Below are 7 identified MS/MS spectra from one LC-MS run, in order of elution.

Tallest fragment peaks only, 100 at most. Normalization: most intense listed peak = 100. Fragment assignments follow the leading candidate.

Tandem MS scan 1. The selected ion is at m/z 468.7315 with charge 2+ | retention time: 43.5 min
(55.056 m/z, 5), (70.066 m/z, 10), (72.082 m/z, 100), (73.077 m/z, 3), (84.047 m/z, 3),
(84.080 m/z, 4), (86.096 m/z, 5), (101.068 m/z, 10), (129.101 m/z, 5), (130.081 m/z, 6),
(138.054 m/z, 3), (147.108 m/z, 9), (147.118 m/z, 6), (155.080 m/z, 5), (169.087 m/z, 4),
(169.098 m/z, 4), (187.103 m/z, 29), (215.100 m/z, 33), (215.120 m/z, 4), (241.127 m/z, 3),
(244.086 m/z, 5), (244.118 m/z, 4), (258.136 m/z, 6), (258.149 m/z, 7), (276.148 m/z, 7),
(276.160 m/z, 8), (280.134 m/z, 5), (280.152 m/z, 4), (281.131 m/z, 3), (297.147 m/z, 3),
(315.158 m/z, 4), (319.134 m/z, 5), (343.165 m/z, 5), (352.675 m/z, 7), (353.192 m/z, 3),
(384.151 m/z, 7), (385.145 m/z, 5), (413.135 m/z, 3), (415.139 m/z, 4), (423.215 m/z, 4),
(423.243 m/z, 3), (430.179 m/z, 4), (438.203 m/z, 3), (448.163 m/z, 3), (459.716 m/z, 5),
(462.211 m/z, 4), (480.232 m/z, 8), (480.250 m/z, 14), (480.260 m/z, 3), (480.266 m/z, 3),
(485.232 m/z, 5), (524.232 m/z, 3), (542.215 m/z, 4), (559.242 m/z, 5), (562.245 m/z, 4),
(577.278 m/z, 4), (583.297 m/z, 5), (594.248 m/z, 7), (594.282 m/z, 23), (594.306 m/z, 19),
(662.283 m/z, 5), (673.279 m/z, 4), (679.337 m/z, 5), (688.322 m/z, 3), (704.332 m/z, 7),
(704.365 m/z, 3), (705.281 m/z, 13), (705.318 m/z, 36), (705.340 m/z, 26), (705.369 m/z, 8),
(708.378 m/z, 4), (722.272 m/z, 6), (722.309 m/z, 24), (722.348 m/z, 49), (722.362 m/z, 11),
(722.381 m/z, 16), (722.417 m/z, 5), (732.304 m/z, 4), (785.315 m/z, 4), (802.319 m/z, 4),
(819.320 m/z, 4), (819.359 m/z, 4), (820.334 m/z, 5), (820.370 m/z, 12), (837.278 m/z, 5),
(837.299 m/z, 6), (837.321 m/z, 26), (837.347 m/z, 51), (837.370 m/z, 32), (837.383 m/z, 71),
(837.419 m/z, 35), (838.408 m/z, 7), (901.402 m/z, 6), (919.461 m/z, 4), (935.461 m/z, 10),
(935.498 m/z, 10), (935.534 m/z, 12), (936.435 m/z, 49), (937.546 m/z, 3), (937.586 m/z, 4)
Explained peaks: {"y1": 147.118, "y2": 276.160, "y3": 423.215, "y4": 480.250, "y5": 594.282, "y6": 722.348, "y7": 837.370, "b2": 215.100, "b3": 343.165, "y1-H2O": 129.101, "y1-NH3": 130.081, "y2-H2O": 258.149, "y5-NH3": 577.278, "y6-H2O": 704.332, "y6-NH3": 705.318, "y6-H2O²⁺": 352.675, "y7-H2O": 819.359, "y7-NH3": 820.334, "a2": 187.103, "a3": 315.158, "parent-H2O²⁺": 459.716, "parent": 936.435, "immonium V": 72.082, "immonium E-H2O": 84.047, "immonium K-NH3": 84.080, "immonium Q": 101.068}
Proposed peptide: VDQNGFEK (confidence 99%)
Protein match: Arginine--tRNA ligase (argS, A5VL03)

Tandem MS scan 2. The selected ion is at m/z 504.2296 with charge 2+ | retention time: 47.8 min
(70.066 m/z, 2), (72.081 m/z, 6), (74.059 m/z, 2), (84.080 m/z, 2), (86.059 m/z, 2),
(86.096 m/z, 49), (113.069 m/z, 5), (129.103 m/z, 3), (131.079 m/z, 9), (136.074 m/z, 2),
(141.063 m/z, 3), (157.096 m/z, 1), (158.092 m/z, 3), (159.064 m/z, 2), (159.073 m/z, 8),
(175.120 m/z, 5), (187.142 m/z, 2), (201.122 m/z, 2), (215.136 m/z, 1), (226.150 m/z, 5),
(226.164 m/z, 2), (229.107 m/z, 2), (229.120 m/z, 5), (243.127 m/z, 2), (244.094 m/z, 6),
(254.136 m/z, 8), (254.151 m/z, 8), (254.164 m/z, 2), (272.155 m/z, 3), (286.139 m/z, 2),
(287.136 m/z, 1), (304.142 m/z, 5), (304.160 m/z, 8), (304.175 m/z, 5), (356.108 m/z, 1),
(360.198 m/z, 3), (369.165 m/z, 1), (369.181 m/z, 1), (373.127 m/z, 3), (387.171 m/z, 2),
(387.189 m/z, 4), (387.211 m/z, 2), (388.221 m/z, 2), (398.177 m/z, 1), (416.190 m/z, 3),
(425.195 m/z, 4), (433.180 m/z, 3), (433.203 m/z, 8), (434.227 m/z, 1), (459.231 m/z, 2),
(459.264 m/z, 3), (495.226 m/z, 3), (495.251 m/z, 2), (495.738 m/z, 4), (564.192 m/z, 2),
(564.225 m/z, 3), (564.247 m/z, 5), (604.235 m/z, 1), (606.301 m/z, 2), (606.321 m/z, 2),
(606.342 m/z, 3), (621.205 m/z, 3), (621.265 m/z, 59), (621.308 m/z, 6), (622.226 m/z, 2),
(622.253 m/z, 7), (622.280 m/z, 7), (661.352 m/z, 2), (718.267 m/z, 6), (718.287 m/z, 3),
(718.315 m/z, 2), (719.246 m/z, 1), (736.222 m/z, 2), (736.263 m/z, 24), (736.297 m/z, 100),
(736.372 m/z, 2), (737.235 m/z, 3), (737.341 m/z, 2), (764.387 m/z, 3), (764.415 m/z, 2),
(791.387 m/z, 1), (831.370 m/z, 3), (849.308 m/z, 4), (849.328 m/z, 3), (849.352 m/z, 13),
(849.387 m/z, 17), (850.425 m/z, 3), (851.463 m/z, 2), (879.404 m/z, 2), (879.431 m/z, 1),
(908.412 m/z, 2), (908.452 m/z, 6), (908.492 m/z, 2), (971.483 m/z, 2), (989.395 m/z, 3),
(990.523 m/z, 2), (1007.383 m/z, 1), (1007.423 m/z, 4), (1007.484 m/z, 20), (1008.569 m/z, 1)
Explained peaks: {"y1": 175.120, "y2": 304.160, "y3": 433.203, "y4": 564.247, "y5": 621.265, "y6": 736.297, "y7": 849.387, "y7²⁺": 425.195, "b2": 159.073, "b3": 272.155, "b4": 387.189, "y1-NH3": 158.092, "y2-NH3": 287.136, "y3-NH3": 416.190, "y5-NH3": 604.235, "y6-H2O": 718.287, "y6-NH3": 719.246, "y7-H2O": 831.370, "b2-H2O": 141.063, "b3-H2O": 254.151, "b4-H2O": 369.181, "a2": 131.079, "parent-H2O²⁺": 495.226, "internal TI-CO": 187.142, "internal ID-CO": 201.122, "internal TI": 215.136, "internal ID": 229.120, "internal IDG": 286.139, "immonium T": 74.059, "immonium L/I": 86.096}
Proposed peptide: GTIDGMEER (confidence 99%)
Protein match: Elongation factor G (fusA, A5VLK8)

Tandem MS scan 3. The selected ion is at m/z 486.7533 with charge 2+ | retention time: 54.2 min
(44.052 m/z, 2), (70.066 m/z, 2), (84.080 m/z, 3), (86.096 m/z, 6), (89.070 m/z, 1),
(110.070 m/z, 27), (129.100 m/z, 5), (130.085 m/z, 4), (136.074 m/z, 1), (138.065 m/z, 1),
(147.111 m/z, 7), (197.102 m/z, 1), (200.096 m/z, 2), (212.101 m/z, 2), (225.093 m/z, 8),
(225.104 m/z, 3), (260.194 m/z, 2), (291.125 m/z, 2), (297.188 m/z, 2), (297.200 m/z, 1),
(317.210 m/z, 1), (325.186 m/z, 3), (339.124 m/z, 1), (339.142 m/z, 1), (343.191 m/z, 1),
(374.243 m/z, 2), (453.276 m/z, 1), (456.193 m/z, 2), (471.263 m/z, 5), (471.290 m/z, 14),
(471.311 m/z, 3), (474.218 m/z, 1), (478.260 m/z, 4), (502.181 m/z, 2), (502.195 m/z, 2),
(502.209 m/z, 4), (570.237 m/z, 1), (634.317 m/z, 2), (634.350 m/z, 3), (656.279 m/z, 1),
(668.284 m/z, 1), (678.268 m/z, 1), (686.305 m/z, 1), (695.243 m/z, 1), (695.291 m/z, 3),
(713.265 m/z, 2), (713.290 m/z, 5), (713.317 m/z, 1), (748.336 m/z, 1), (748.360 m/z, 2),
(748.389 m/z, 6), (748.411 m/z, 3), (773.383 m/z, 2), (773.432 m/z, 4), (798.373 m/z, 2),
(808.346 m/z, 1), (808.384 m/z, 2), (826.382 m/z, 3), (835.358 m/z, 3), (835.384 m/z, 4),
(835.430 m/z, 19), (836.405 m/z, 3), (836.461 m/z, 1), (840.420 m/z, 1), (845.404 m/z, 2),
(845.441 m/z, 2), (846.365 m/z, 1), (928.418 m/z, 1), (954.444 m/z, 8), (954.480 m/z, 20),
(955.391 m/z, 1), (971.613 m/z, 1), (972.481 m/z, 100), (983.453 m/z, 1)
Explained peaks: {"y1": 147.111, "y2": 260.194, "y3": 317.210, "y4": 374.243, "y5": 471.290, "y6": 634.350, "y7": 748.389, "y8": 835.430, "b2": 225.104, "b3": 339.142, "b4": 502.209, "b6": 656.279, "b7": 713.290, "b8": 826.382, "y1-H2O": 129.100, "y1-NH3": 130.085, "b5-H2O²⁺": 291.125, "b7-H2O": 695.291, "b8-H2O": 808.384, "a2": 197.102, "parent": 972.481, "internal PGG": 212.101, "internal PGGL": 325.186, "immonium P": 70.066, "immonium K-NH3": 84.080, "immonium L/I": 86.096, "immonium H": 110.070, "immonium Y": 136.074}
Proposed peptide: HSNYPGGLK (confidence 99%)
Protein match: Large ribosomal subunit protein uL13 (rplM, A5VLH3)

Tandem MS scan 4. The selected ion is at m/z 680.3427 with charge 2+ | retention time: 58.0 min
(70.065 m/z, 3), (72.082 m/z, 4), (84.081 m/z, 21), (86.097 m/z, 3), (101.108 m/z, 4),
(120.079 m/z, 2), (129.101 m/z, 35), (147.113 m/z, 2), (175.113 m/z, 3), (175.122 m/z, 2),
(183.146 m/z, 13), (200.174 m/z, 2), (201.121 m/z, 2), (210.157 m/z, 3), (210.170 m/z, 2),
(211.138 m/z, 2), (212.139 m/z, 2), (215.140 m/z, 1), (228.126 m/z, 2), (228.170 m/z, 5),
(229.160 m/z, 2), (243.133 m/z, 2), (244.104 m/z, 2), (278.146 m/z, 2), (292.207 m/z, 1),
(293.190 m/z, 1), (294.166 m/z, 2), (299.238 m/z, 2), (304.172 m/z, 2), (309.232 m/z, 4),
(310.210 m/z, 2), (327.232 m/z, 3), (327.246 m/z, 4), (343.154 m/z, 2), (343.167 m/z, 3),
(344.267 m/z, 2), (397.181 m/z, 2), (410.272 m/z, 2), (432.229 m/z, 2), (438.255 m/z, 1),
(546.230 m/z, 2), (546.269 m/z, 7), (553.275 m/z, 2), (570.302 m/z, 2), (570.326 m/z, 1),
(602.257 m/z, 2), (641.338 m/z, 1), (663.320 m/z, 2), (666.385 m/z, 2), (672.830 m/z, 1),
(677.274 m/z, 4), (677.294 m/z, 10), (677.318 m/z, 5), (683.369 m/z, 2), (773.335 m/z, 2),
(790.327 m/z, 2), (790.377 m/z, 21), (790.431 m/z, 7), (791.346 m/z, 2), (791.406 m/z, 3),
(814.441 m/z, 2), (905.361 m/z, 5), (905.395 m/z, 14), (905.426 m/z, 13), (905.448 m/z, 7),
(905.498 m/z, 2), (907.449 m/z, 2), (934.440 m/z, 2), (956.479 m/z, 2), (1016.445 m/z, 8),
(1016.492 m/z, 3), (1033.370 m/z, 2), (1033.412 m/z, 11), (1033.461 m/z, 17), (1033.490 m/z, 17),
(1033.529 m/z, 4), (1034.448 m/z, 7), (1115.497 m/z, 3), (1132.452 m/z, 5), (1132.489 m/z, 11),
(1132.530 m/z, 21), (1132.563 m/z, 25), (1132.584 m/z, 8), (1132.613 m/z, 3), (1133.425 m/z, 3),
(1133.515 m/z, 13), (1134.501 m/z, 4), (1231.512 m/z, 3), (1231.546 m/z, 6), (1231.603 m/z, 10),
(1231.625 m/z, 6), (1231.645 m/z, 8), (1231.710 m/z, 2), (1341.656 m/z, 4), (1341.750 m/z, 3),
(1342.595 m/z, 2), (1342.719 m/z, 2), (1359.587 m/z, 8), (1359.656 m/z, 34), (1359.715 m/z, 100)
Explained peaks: {"y1": 175.122, "y2": 304.172, "y3": 432.229, "y4": 546.269, "y5": 677.294, "y6": 790.377, "y7": 905.426, "y8": 1033.461, "y9": 1132.530, "y10": 1231.603, "b2": 228.170, "b3": 327.246, "b5": 570.326, "b7": 814.441, "y6-NH3": 773.335, "y8-NH3": 1016.445, "y9-NH3": 1115.497, "b2-H2O": 210.157, "b2-NH3": 211.138, "b3-H2O": 309.232, "b3-NH3": 310.210, "b4-NH3": 438.255, "b6-NH3": 666.385, "a1": 101.108, "a2": 200.174, "a3": 299.238, "parent": 1359.715, "internal VQD": 343.167, "immonium V": 72.082, "immonium K-NH3": 84.081, "immonium L/I": 86.097, "y8 isotope": 1034.448}
Proposed peptide: KVVQDLMNQER (confidence 99%)
Protein match: UPF0342 protein Lreu_1268 (Lreu_1268, A5VL01)

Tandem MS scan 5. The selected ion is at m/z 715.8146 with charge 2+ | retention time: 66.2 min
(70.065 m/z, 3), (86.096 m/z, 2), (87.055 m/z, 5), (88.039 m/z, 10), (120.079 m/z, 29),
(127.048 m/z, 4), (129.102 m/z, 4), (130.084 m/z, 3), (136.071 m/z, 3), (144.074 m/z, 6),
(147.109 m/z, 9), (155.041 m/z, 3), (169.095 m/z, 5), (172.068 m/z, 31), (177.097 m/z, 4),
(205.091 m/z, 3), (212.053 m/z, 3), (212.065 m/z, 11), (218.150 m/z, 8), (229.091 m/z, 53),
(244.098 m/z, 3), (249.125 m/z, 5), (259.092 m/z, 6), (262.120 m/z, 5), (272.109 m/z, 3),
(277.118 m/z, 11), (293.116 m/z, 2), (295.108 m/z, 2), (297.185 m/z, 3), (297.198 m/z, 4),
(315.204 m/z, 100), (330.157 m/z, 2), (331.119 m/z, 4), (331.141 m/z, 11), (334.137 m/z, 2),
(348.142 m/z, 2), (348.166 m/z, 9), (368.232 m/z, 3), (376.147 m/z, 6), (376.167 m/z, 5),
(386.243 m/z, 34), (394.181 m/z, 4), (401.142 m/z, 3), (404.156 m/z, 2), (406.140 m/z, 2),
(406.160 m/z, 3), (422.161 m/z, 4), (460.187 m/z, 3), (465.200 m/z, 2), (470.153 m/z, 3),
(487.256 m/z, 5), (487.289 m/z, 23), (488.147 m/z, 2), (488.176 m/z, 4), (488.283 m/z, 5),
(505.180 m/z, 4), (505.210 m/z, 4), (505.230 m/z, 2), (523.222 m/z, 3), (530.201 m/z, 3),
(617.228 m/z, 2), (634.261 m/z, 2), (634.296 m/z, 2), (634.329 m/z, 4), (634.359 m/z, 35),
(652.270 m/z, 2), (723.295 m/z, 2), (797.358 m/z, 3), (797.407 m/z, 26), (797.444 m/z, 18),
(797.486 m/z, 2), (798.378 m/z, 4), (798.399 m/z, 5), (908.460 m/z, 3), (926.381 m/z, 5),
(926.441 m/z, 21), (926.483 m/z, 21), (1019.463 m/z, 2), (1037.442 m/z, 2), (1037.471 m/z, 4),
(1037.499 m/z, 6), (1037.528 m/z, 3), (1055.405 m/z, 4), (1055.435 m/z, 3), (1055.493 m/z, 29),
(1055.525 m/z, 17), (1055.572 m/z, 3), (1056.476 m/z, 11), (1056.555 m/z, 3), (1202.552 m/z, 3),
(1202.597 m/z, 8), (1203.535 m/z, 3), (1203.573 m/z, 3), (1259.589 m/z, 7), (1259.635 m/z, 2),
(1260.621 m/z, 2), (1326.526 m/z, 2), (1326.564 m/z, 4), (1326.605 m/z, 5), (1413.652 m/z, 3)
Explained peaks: {"y1": 147.109, "y2": 218.150, "y3": 315.204, "y4": 386.243, "y5": 487.289, "y6": 634.359, "y7": 797.407, "y8": 926.441, "y9": 1055.493, "y10": 1202.552, "y11": 1259.589, "b2": 172.068, "b3": 229.091, "b4": 376.167, "b5": 505.210, "b6": 634.261, "y1-H2O": 129.102, "y1-NH3": 130.084, "y4-H2O": 368.232, "y8-H2O": 908.460, "y9-H2O": 1037.499, "b2-NH3": 155.041, "b3-NH3": 212.065, "b5-NH3": 488.176, "b6-NH3": 617.228, "b8-H2O": 926.381, "a1": 87.055, "a2": 144.074, "a4": 348.166, "internal AP": 169.095, "internal FT": 249.125, "internal EE": 259.092, "internal GGF": 262.120, "internal FE": 277.118, "internal EY": 293.116, "internal GFE": 334.137, "internal FEE": 406.160, "internal EEY": 422.161, "immonium P": 70.065, "immonium F": 120.079, "y10 isotope": 1203.573}
Proposed peptide: NGGFEEYFTAPAK (confidence 99%)
Protein match: Alcohol dehydrogenase GroES domain protein (Lreu_1860, A5VMM4)

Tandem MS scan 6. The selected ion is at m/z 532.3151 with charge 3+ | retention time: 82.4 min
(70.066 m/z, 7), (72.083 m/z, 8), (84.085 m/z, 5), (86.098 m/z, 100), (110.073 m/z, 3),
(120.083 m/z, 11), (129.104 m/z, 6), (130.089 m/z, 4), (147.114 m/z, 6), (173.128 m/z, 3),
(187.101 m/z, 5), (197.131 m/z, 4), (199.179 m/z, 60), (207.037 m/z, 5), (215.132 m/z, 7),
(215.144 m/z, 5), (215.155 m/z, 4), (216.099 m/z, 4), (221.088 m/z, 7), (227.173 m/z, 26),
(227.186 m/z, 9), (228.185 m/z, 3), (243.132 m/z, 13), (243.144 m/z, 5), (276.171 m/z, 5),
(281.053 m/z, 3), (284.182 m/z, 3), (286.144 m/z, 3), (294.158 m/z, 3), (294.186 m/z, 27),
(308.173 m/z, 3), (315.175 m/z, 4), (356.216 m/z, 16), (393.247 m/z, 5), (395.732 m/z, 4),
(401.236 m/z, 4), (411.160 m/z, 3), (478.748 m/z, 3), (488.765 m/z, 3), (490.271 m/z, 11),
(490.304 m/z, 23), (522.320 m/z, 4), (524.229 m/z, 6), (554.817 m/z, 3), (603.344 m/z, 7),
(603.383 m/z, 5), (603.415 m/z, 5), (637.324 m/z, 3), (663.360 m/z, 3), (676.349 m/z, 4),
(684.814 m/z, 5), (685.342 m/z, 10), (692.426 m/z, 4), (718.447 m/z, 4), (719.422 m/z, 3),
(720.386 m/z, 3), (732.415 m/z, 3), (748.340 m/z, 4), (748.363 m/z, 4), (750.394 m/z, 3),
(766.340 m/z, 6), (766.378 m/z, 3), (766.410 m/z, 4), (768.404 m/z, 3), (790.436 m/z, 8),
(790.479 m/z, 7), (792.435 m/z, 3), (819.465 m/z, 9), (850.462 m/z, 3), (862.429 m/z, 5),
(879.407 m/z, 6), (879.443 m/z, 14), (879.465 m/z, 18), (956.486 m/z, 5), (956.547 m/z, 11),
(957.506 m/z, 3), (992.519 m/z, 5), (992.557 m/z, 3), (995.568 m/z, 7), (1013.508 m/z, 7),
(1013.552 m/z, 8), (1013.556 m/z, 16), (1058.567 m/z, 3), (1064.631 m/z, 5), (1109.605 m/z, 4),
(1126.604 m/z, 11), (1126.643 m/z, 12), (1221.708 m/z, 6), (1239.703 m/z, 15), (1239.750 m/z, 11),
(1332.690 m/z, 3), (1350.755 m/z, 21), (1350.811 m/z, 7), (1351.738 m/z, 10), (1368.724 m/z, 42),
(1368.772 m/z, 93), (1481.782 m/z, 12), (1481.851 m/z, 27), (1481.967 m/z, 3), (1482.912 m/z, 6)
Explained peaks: {"y1": 147.114, "y2": 294.186, "y3": 393.247, "y3²⁺": 197.131, "y4": 490.304, "y5": 603.383, "y6": 718.447, "y7": 819.465, "y8": 956.547, "y8²⁺": 478.748, "y9": 1013.552, "y10": 1126.643, "y11": 1239.703, "y12": 1368.772, "y13": 1481.851, "b2": 227.173, "b3": 356.216, "b9": 992.557, "y1-H2O": 129.104, "y1-NH3": 130.089, "y2-H2O": 276.171, "y7-H2O²⁺": 401.236, "y9-H2O": 995.568, "y10-NH3": 1109.605, "y10-H2O²⁺": 554.817, "y11-H2O": 1221.708, "y12-H2O": 1350.755, "y12-NH3": 1351.738, "y12-NH3²⁺": 676.349, "y13-H2O²⁺": 732.415, "a2": 199.179, "internal LE-CO": 215.144, "internal LE": 243.132, "internal LGH": 308.173, "internal GHTD": 411.160, "immonium P": 70.066, "immonium V": 72.083, "immonium L/I": 86.098, "immonium H": 110.073, "immonium F": 120.083}
Proposed peptide: LLELLGHTDIPVFK (confidence 99%)
Protein match: Inosine/uridine-preferring nucleoside hydrolase (Lreu_1658, A5VM23)

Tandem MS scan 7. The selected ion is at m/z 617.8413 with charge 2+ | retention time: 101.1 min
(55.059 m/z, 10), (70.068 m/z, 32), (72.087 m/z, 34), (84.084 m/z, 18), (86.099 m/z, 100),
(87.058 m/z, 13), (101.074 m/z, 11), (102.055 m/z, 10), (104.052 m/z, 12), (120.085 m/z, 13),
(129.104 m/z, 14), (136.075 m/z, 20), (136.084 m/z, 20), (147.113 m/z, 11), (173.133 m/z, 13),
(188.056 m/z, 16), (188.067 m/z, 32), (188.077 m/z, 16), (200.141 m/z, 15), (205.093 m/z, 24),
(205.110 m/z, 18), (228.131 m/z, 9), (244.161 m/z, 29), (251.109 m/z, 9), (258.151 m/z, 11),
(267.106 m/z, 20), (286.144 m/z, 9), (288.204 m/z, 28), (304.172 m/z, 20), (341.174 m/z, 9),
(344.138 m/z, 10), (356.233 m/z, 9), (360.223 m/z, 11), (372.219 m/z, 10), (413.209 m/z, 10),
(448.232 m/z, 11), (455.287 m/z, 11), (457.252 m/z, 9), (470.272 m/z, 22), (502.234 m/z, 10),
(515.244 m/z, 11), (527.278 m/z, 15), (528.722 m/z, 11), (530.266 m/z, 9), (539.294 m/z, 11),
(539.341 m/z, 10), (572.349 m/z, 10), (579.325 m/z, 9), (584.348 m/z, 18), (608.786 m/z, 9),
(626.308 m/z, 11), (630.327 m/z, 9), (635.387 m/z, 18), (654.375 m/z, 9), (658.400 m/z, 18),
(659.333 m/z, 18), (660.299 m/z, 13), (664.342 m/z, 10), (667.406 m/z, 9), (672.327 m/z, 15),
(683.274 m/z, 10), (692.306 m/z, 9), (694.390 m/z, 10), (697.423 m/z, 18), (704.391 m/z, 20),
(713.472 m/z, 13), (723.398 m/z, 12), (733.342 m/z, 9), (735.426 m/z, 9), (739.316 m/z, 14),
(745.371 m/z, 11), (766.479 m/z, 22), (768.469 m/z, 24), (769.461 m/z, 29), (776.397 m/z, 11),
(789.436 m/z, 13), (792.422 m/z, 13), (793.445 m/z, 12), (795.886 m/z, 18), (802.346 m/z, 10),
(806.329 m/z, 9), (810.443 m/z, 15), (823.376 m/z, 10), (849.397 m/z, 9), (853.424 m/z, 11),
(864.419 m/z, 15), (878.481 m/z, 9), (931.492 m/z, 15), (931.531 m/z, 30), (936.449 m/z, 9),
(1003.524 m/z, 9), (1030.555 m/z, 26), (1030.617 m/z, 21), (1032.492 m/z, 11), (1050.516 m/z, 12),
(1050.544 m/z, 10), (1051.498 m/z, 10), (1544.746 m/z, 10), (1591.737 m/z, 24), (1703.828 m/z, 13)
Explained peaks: {"y1": 205.093, "y2": 304.172, "y8": 936.449, "b4": 356.233, "b6": 584.348, "b7": 697.423, "b8": 768.469, "b9": 931.531, "b10": 1030.617, "b9-H2O²⁺": 457.252, "internal GEV": 286.144, "immonium K-NH3": 84.084, "immonium L/I": 86.099, "immonium E": 102.055, "immonium Y": 136.075}
Proposed peptide: KIGGEVIAYVW (confidence 99%)
Protein match: Small ribosomal subunit protein uS8 (rpsH, A5VLJ1)

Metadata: Sample details: organism: Lactobacillus reuteri; strain: ATCC 23272; material: cell pellet; time: 60 h growth; medium: MRS broth, anaerobic. The proteins had been digested by trypsin. Mass spectrometer: TripleTOF 5600.